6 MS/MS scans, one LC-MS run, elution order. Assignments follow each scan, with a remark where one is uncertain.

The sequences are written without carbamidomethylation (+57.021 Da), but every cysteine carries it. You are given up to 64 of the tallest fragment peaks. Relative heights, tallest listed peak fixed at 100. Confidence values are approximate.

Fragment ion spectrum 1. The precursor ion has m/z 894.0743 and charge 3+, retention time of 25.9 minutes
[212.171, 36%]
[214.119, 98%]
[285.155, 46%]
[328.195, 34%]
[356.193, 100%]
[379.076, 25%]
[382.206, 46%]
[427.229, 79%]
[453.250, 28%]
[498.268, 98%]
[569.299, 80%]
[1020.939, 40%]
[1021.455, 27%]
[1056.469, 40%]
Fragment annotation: 1020.939 -> y24²⁺ | 1056.469 -> y25²⁺ | 214.119 -> b3 | 285.155 -> b4 | 356.193 -> b5 | 427.229 -> b6 | 498.268 -> b7 | 569.299 -> b8 | 328.195 -> a5
Peptide: AAAAAAAAAGGGGGGGGGSQGSGGWCRPHGGGK [possible, 60%]
Neutral mass: 2679.201 Da

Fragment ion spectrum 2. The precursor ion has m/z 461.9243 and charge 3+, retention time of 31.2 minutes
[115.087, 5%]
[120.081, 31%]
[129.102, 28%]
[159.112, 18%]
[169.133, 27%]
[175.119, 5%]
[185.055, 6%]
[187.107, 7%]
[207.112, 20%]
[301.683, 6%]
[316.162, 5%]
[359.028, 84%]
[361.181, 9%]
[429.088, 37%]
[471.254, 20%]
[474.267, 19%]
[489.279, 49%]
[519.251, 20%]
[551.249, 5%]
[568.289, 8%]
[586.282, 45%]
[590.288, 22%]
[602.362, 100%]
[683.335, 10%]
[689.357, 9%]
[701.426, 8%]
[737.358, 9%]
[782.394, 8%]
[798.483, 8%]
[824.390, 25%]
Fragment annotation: 489.279 -> y4 | 602.362 -> y5 | 301.683 -> y5²⁺ | 701.426 -> y6 | 798.483 -> y7 | 471.254 -> b4 | 586.282 -> b5 | 683.335 -> b6 | 782.394 -> b7 | 129.102 -> y1-H2O
Peptide: DNKLDPVIGREK [probable, 90%]
Molecular formula: C59H102N18O20
Explained intensity: 43%
Bond coverage: 5 of 11
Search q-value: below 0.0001
Neutral mass: 1382.751 Da

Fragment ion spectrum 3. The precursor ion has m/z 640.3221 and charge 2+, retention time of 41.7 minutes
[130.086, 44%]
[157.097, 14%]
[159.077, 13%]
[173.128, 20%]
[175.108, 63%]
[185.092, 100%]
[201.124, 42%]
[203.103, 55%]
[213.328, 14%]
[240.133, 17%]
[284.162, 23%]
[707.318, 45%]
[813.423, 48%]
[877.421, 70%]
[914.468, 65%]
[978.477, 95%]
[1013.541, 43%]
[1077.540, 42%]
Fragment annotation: 707.318 -> y5 | 877.421 -> y7 | 978.477 -> y8 | 1077.540 -> y9 | 203.103 -> b2 | 130.086 -> y1-NH3 | 813.423 -> y7-CH4SO | 914.468 -> y8-CH4SO | 1013.541 -> y9-CH4SO | 185.092 -> b2-H2O | 284.162 -> b3-H2O | 175.108 -> a2 | 159.077 -> TG internal | 173.128 -> TV-CO internal | 201.124 -> TV internal
Peptide: TTVTGIEM(ox)FHK [probable, 90%]
Molecular formula: C56H90N14O18S
Explained intensity: 95%
Bond coverage: 4 of 10
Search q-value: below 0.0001
Neutral mass: 1278.630 Da

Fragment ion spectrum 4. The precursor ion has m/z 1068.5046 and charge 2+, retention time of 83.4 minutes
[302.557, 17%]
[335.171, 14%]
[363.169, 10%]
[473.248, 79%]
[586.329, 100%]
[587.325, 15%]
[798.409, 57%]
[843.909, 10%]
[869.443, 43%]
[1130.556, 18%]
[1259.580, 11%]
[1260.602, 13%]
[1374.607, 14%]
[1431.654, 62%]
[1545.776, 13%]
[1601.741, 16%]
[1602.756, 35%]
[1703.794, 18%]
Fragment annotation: 473.248 -> y4 | 586.329 -> y5 | 798.409 -> y7 | 869.443 -> y8 | 1130.556 -> y11 | 1259.580 -> y12 | 1374.607 -> y13 | 1431.654 -> y14 | 1601.741 -> y16 | 363.169 -> b4 | 335.171 -> a4
Peptide: AAGYATGLGDEGGFAPDLPSNR [probable, 90%]
Molecular formula: C92H138N26O33
Explained intensity: 78%
Bond coverage: 10 of 21
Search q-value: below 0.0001
Neutral mass: 2134.995 Da

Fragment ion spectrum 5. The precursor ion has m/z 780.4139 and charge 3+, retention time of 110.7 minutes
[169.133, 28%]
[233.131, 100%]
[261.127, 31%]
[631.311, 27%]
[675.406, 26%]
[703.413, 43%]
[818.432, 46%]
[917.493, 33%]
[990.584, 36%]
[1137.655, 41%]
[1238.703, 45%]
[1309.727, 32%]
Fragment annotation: 675.406 -> y6 | 990.584 -> y9 | 1137.655 -> y10 | 1238.703 -> y11 | 1309.727 -> y12 | 261.127 -> b2 | 631.311 -> b6 | 233.131 -> a2
Peptide: M(ox)LADLAVNDAATFTTLVETAKK [probable, 90%]
Molecular formula: C102H171N25O35S
Explained intensity: 69%
Bond coverage: 7 of 21
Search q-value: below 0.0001
Neutral mass: 2338.220 Da

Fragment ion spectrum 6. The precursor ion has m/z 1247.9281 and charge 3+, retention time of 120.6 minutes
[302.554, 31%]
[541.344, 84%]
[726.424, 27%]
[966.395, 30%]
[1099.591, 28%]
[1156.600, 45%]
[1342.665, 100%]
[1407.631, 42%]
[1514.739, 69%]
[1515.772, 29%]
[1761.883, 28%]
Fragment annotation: 541.344 -> y5 | 726.424 -> y8 | 1099.591 -> y13 | 1156.600 -> y14 | 1342.665 -> y16 | 1514.739 -> y18 | 1407.631 -> b13
Peptide: AAEDHAEEIEQALTGADMVFVTAGEGGGTGTGGAPVVAR [possible, 60%]
Neutral mass: 3740.762 Da

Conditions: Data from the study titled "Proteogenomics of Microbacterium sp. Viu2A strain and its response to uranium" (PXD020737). Sample origin: Microbacterium sp. Conditions of this sample: strain: Viu2A. The proteins had been digested by trypsin. For these measurements the instrument was Q Exactive HF.